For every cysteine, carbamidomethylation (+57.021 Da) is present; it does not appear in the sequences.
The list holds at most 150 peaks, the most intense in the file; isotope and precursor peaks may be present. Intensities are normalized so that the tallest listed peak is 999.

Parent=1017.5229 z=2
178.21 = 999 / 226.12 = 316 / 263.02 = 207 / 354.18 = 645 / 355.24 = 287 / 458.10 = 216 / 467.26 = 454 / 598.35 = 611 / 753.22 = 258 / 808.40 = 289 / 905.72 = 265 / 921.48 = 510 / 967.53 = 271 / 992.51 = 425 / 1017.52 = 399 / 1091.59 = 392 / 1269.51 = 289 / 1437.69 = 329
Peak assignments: 354.18 = int. QPQ; 355.24 = y3-H2O; 467.26 = int. PQQL; 598.35 = y5; 808.40 = b8; 921.48 = b9; 992.51 = b10; 1017.52 = p++; 1091.59 = b11
Rank 1: GVDHLTNAIAVCGQPQQLL (fairly high, 90%)
Calculated mass: 2033.0364 Da
Precursor mass error: -2.5 ppm
Share of listed intensity explained: 56%
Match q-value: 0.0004
Organism: Homo sapiens
Measured neutral mass: 2033.031 Da
Stretches of unproven order: G1-A8, C12-Q14, P15-L19

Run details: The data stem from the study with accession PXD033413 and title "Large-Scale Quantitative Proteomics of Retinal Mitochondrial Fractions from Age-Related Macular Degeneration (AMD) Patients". In terms of species, the sample is from Homo sapiens. Experimental condition: material: retinal pigment epithelium, organelle-enriched fraction; clinical group: early AMD (Minnesota Grading System stage 2). Digestion of the proteins employed trypsin. What were the spectra measured on? Orbitrap Fusion Lumos.